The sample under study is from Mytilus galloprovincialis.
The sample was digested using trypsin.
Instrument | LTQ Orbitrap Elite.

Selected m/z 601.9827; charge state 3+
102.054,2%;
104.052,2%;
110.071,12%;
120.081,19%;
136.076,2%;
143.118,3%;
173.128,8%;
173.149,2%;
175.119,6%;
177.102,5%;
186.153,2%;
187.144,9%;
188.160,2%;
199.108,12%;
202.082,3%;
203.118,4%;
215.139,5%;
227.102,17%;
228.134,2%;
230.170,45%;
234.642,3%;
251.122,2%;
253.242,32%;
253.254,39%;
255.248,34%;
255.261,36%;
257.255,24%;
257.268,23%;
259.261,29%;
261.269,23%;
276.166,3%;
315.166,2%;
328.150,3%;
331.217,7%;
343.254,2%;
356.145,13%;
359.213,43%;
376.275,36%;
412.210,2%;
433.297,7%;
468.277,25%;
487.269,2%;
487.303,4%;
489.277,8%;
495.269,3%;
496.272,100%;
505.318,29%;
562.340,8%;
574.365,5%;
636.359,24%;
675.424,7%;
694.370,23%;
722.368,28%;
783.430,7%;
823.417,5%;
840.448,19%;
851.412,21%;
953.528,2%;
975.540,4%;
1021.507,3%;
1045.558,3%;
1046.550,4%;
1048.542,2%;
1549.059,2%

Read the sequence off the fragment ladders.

Taking the precursor at m/z 601.9827 with its charge of 3+, we get a neutral mass of 1802.926 Da.

Here is the y series, read from the C-terminus and starting from water plus a proton (19.018):
y1 376.275: +357.257 = K(+229.16)
y2 505.318: +129.043 = E
y3 636.359: +131.041 = M
y4 783.430: +147.071 = F
y5 840.448: +57.018 = G
y6 953.528: +113.080 = L/I
How far from the last y ion to MH+? 850.41 = a gap, left open

b-ion ladder, read starting at the N-terminus, from a single proton (1.007):
b1 359.213: +358.206 = E with the terminal +229.16
b2 496.272: +137.059 = H
b4 722.368: +226.096 = a mass that would fit E + P
b5 851.412: +129.044 = E
b7 1021.507: +170.095 = a mass that would fit A + V, or G + L/I

The steps fix (+229.16)-EH<gap 226.096>ELGFMEK(+229.16), where a mass stands for residues that they leave open. Any L could be I.

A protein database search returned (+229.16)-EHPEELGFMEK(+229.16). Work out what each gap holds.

226.096 = PE (calculated 226.095)
Its calculated mass is 1802.928 Da, and the precursor gives 1802.926.

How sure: 99%
Assignments: 102.054 is imm. E, 104.052 is imm. M, 110.071 is imm. H, 120.081 is imm. F, 199.108 is int. PE-28, 227.102 is int. PE, 230.170 is intact tag, 331.217 is a1, 356.145 is int. PEE, 359.213 is b1, 376.275 is y1, 412.210 is y5-17(2+), 468.277 is a2, 487.303 is y2-18, 496.272 is b2, 505.318 is y2, 636.359 is y3, 694.370 is a4, 722.368 is b4, 783.430 is y4, 823.417 is y5-17, 840.448 is y5, 851.412 is b5, 953.528 is y6, 1021.507 is b7